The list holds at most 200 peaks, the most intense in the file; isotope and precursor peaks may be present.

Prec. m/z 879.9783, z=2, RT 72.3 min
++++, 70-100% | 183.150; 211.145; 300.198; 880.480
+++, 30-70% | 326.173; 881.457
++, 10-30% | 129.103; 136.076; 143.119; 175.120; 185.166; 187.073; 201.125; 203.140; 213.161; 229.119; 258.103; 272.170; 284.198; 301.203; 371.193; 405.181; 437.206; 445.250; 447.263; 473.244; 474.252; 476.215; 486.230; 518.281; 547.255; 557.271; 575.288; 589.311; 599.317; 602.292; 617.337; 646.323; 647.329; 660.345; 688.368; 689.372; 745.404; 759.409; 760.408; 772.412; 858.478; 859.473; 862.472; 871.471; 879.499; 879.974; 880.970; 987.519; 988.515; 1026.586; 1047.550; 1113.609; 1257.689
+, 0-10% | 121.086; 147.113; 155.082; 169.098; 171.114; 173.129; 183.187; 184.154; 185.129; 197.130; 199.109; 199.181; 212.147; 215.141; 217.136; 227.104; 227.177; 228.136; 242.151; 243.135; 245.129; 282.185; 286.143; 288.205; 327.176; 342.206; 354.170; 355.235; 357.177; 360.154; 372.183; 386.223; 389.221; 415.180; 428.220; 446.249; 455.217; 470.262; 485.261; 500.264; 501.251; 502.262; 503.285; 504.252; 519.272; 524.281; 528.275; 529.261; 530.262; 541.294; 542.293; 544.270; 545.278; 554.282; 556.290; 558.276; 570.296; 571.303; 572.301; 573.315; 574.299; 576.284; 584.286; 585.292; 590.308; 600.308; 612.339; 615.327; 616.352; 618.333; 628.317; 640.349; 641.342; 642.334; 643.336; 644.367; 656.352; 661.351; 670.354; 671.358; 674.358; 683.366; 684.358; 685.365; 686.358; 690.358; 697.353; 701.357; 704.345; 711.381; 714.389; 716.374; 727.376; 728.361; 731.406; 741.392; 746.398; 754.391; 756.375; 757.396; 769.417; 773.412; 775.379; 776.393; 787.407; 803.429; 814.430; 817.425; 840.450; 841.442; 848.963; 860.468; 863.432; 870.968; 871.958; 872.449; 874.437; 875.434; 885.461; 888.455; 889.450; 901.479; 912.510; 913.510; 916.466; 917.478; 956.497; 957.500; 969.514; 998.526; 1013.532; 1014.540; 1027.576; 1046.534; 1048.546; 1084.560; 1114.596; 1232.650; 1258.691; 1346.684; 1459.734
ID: IVAFADAAVEPIDFPIA [confident]
Modified residues: none
Molecular formula: C84H127N17O24
Calculated monoisotopic mass: 1757.9240 Da
Mass error: +10.3 ppm
Explained intensity: 21%
Organism: Homo sapiens
Observed mass: 1757.942 Da
Order taken from the database: I1-V2, F4-D6, P11-D13, F14-P15, I16-A17
Ion assignments: 185.129 -> y2-H2O, 185.166 -> a2, 203.140 -> y2, 213.161 -> b2, 242.151 -> internal AAV, 282.185 -> y3-H2O, 284.198 -> b3, 326.173 -> internal VEP, 327.176 -> internal VEP isotope, 357.177 -> internal DAAV, 371.193 -> internal AAVE, 389.221 -> internal VAFA, 405.181 -> internal AFAD, 447.263 -> y4, 455.217 -> internal EPID, 473.244 -> internal PIDF, 474.252 -> internal PIDF isotope, 570.296 -> internal PIDFP, 599.317 -> b6-H2O, 617.337 -> b6, 670.354 -> b7-H2O, 671.358 -> b7-H2O isotope, 688.368 -> b7, 689.372 -> b7 isotope, 741.392 -> b8-H2O, 759.409 -> b8, 760.408 -> b8 isotope, 858.478 -> b9, 870.968 -> precursor-H2O++, 871.471 -> precursor-H2O++ isotope, 879.974 -> precursor++, 901.479 -> y8, 969.514 -> b10-H2O, 987.519 -> b10, 988.515 -> b10 isotope

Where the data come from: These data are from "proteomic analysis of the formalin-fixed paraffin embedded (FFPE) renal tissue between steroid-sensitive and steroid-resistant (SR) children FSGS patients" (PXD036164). Origin (species): Homo sapiens. The sample: material: kidney biopsy, formalin-fixed paraffin-embedded; clinical group: focal segmental glomerulosclerosis (children). The peptides result from digestion with trypsin. Measured on Q Exactive HF (HCD).